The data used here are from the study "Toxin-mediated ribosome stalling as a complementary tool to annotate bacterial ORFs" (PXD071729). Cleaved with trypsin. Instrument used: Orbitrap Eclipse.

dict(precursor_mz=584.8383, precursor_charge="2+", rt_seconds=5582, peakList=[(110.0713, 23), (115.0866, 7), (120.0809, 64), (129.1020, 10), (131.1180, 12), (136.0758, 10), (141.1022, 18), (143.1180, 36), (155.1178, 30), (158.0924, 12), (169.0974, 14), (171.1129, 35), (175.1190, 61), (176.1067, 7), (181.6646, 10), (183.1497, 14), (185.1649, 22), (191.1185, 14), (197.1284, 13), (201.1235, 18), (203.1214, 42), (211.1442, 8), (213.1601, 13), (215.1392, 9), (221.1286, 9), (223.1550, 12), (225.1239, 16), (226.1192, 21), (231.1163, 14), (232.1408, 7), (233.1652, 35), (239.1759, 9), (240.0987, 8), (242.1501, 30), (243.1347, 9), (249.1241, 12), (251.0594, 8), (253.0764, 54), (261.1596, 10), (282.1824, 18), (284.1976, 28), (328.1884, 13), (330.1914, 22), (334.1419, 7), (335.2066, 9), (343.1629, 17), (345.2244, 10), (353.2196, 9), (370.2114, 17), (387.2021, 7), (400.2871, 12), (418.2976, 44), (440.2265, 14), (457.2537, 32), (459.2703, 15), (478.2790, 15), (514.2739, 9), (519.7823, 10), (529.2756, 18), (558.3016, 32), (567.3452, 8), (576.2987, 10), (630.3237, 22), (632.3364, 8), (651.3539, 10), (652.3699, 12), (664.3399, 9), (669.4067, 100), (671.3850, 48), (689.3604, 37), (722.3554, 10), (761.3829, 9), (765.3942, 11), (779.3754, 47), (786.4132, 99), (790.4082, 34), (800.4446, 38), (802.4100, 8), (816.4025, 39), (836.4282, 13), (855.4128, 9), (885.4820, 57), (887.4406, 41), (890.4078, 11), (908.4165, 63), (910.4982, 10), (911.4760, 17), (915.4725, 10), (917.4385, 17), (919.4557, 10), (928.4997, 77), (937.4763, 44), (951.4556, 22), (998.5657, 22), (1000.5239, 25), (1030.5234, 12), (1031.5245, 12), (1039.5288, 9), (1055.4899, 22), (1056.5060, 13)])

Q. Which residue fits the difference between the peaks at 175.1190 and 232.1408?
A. Gap 57.0218: glycine (G), residue mass 57.0215.

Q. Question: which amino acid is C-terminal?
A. Arginine, symbol R.

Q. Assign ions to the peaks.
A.
143.12 → a2
158.09 → y1-NH3
171.11 → b2
175.12 → y1
232.14 → y2
284.20 → b3
328.19 → internal LVD
440.23 → y4-NH3
457.25 → y4
558.30 → y5
671.39 → y6
786.41 → y7
885.48 → y8
998.57 → y9

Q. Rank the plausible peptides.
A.
#1 AVLVDITPQGR 99%
Further peaks fit a co-eluting peptide: APLAWTPQER/2 at m/z 584.81, with b2 169.10, b3 282.18, b4 353.22, y4 529.28, y5 630.32, y6 816.40, y7 887.44, y8 1000.52